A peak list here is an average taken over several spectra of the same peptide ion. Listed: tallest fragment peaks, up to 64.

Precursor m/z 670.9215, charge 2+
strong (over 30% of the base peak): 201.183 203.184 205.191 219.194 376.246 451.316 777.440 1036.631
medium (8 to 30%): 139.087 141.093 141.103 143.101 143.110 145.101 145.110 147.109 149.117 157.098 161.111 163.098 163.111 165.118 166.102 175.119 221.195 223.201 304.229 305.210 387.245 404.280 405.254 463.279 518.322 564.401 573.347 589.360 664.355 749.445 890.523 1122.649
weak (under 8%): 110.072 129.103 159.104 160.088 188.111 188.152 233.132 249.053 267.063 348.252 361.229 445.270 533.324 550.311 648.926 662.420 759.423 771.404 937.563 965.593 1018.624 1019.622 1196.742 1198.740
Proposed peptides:
1. (+304.21)-ASSNLIK(+304.21)	high, 99%
PTMs: an iTRAQ 8-plex tag on the N-terminus and an iTRAQ 8-plex tag on K7
Formula: C45[13C]14H105N15[15N]2O17
Calculated mass: 1339.8285 Da
Cleavages seen: 6 of 6
Protein match: Tyrosine--tRNA ligase (tyrS, P0AGJ9)
Taxon: Escherichia coli
Fragment matches: 305.210: whole tag, 348.252: a1, 376.246: b1, 445.270: b2-H2O, 451.316: y1, 463.279: b2, 550.311: b3, 564.401: y2, 664.355: b4, 749.445: a5, 759.423: b5-H2O, 777.440: b5, 890.523: b6, 965.593: y6

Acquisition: The material is from Escherichia coli. Fragmentation used: HCD.